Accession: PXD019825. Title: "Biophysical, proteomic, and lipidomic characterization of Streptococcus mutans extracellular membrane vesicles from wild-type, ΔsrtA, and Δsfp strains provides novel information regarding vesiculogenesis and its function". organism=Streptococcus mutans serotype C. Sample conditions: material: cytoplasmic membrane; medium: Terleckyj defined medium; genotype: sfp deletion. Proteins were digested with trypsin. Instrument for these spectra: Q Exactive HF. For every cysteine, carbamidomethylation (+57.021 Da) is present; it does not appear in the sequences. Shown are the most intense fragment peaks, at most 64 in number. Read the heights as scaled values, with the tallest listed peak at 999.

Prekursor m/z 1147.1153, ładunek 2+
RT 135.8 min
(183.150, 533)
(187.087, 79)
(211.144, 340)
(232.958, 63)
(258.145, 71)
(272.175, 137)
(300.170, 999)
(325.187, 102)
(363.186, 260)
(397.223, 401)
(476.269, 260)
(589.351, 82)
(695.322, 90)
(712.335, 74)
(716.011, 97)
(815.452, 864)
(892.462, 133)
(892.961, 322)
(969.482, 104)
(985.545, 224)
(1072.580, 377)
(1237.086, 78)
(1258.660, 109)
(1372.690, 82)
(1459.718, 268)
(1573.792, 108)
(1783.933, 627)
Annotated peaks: 363.186 y3 +SEK, 476.269 y4 +L, 589.351 y5 +I, 815.452 y7 +PE, 985.545 y9 +GL, 1072.580 y10 +S, 1258.660 y11 +W, 1372.690 y12 +N, 1459.718 y13 +S, 1573.792 y14 +N, 1783.933 y16 +PL, 892.462 y16 2+, 300.170 b2 +LW, 397.223 b3 +P, 258.145 y2-H2O, 272.175 a2, 183.150 int PI-CO, 211.144 int PI, 325.187 int PLN, 712.335 int PLNSNW
Likeliest peptide: LWPIPLNSNWSGLPEILSEK
Match confidence: 99%
Formula: C108H165N25O30
Explained intensity: 88%
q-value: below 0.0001
From protein: Aminopeptidase (IGS65_002615, A0AAX1K4D9)
Residues: 474-493
Organism: Streptococcus mutans